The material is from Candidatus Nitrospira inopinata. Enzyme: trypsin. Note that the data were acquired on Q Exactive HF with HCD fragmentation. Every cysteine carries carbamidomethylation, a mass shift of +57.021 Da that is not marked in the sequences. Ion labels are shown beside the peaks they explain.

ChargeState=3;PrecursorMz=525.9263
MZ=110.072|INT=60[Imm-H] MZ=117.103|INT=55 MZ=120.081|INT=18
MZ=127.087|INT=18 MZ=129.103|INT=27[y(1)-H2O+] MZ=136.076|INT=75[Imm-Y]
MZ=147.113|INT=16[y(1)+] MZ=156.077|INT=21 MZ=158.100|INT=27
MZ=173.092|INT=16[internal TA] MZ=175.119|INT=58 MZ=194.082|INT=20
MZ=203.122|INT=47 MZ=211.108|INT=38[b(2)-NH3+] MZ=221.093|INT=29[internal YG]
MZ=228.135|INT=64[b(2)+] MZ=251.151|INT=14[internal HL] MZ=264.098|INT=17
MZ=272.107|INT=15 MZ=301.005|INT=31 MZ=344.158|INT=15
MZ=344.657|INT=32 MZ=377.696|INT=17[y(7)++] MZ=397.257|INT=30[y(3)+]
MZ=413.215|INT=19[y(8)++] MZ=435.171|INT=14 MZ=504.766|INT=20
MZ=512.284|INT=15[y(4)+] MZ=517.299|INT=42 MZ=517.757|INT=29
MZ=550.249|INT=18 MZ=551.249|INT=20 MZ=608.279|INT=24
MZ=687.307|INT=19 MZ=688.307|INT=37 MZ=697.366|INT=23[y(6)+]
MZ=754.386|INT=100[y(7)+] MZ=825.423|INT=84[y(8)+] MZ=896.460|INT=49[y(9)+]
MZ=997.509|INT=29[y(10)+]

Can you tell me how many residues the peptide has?
Number of residues: 15.

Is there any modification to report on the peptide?
No, none to report.

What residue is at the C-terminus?
K, lysine.

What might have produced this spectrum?
VQYGMTAAGGQDHLK - 0.99

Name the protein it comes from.
Soluble hydrogenase, small subunit (NITINOP_2642, A0A0S4KWQ8), residues 315 to 329.